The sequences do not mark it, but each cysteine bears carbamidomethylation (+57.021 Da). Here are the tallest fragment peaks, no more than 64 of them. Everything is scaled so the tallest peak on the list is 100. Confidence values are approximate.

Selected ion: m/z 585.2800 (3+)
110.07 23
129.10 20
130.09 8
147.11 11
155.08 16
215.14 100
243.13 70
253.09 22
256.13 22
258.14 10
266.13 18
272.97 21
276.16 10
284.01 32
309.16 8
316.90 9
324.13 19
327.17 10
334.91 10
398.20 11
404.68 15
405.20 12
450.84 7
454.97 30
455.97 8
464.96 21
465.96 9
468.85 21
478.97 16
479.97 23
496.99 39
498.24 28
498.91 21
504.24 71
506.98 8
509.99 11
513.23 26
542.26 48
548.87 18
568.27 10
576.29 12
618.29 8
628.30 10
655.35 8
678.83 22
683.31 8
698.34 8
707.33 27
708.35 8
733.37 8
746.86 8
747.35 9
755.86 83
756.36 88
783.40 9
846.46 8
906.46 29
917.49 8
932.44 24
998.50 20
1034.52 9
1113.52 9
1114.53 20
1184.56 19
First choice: IEPGTAADSQQIHEEK picked at isotope +1
Confidence: probable, 90%
Modifications: none
Matched intensity: 58%
Bond coverage: 13 of 15
Source protein: Fanconi anemia group D2 protein (FANCD2, Q9BXW9)
Residues: 1249-1264
Interpreted peaks:
110.07 23 H immonium
129.10 20 y1-18
130.09 8 y1-17
147.11 11 y1
155.08 16 none
215.14 100 a2
243.13 70 b2
253.09 22 none
256.13 22 int. PGT
258.14 10 y2-18
266.13 18 none
272.97 21 none
276.16 10 y2
284.01 32 none
309.16 8 none
316.90 9 none
324.13 19 none
327.17 10 int. PGTA
334.91 10 none
398.20 11 int. PGTAA
404.68 15 none
405.20 12 y3
450.84 7 none
454.97 30 none
455.97 8 none
464.96 21 none
465.96 9 none
468.85 21 none
478.97 16 none
479.97 23 none
496.99 39 none
498.24 28 none
498.91 21 none
504.24 71 y14^3
506.98 8 none
509.99 11 none
513.23 26 int. PGTAAD
542.26 48 y4
548.87 18 none
568.27 10 none
576.29 12 none
618.29 8 none
628.30 10 y11^2
655.35 8 y5
678.83 22 y12^2
683.31 8 none
698.34 8 y13-18^2
707.33 27 y13^2
708.35 8 none
733.37 8 none
746.86 8 y14-18^2
747.35 9 y14-17^2
755.86 83 y14^2
756.36 88 y14^2 isotope
783.40 9 y6
846.46 8 none
906.46 29 none
917.49 8 none
932.44 24 none
998.50 20 y8
1034.52 9 none
1113.52 9 y9
1114.53 20 y9 isotope
1184.56 19 y10

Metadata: The biological material was derived from Homo sapiens. The peptides result from digestion with trypsin. Fragmentation technique: HCD.